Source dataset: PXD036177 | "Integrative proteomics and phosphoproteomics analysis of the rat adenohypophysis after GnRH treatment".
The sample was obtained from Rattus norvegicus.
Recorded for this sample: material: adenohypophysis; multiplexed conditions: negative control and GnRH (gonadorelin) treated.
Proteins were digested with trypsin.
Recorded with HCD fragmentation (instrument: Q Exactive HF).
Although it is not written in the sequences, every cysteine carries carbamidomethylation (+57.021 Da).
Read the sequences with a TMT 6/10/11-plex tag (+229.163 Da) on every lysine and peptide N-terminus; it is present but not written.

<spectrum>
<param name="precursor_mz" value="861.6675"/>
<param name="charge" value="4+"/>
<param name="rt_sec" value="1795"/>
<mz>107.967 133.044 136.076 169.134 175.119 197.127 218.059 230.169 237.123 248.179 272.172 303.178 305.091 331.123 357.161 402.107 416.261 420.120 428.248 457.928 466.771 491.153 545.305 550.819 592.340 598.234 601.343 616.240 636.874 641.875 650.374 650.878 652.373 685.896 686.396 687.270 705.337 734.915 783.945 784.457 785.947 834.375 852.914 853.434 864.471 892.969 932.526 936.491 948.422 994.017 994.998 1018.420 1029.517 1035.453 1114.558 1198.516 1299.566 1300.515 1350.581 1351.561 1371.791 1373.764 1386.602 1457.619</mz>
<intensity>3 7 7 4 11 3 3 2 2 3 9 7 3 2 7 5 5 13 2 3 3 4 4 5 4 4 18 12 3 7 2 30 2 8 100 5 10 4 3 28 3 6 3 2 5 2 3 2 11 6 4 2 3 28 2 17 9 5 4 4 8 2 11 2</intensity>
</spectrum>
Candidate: KNACPATVAPVCGSDASTYSNECELQR (99%)
Modified residues: only the fixed ones
Formula: C136[13C]8H233N39[15N]2O50S3
Precursor error: +2.5 ppm
Matched intensity: 84%
Cleavages seen: 22 of 26
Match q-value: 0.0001
Organism: Rattus norvegicus
Precursor neutral mass: 3442.641 Da
Annotation: imm C(cam) = 133.044 | imm Y = 136.076 | int(PV-CO) = 169.134 | y1 = 175.119 | int(PV) = 197.127 | int(CG) = 218.059 | intact tag = 230.169 | y2 = 303.178 | int(CGS) = 305.091 | int(SNE) = 331.123 | int(PVC) = 357.161 | y3 = 416.261 | int(CGSD) = 420.120 | b4(2+) = 466.771 | int(SNEC) = 491.153 | y4 = 545.305 | b6(2+) = 550.819 | b7-H2O(2+) = 592.340 | b7(2+) = 601.343 | int(PVCGSD) = 616.240 | b8-H2O(2+) = 641.875 | b8(2+) = 650.878 | b9(2+) = 686.396 | y5 = 705.337 | b10(2+) = 734.915 | b11(2+) = 784.457 | y6 = 834.375 | b12(2+) = 864.471 | b13(2+) = 892.969 | b4 = 932.526 | b14(2+) = 936.491 | y7 = 948.422 | b15(2+) = 994.017 | y8-NH3 = 1018.420 | b16(2+) = 1029.517 | y8 = 1035.453 | b18-H2O(2+) = 1114.558 | y9 = 1198.516 | y10 = 1299.566 | b9 = 1371.791 | y11 = 1386.602 | y12 = 1457.619